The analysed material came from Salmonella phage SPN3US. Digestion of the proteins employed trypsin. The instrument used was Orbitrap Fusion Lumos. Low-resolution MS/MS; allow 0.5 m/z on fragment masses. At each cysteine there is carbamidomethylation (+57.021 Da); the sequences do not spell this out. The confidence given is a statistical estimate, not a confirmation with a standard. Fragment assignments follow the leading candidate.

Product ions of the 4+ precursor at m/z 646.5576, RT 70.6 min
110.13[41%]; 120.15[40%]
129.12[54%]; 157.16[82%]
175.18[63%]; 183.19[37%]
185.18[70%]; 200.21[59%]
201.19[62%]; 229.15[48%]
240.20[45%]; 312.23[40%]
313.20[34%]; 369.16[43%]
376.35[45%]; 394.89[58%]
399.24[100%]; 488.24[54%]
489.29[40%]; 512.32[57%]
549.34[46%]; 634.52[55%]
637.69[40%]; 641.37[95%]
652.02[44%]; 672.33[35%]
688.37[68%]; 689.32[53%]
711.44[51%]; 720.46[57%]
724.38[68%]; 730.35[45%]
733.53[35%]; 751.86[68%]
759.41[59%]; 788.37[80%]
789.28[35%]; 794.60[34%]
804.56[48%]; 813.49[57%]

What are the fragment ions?
m/z 110.13: immonium H
m/z 157.16: a2 or y1-H2O
m/z 175.18: y1
m/z 185.18: b2
m/z 312.23: y2
m/z 399.24: y3
m/z 512.32: y4
m/z 641.37: y5
m/z 652.02: y12(2+)
m/z 672.33: y17(3+)
m/z 720.46: y13(2+)
m/z 788.37: y6
m/z 789.28: y6 iso1
m/z 813.49: y14(2+)

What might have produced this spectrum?
LAQQELCDWHGLGTSVM[Oxidation]EISHR
Estimated probability: 0.99

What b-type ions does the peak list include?
b2.

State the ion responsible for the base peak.
Ion: y3. m/z: 399.24. Corresponds to the last 3 residues (SHR), charge 1+.

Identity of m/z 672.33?
The peak at m/z 672.33 comes from y17(3+), that is, the last 17 residues (LCDWHGLGTSVMEISHR), charge 3+.

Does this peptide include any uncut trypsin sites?
None.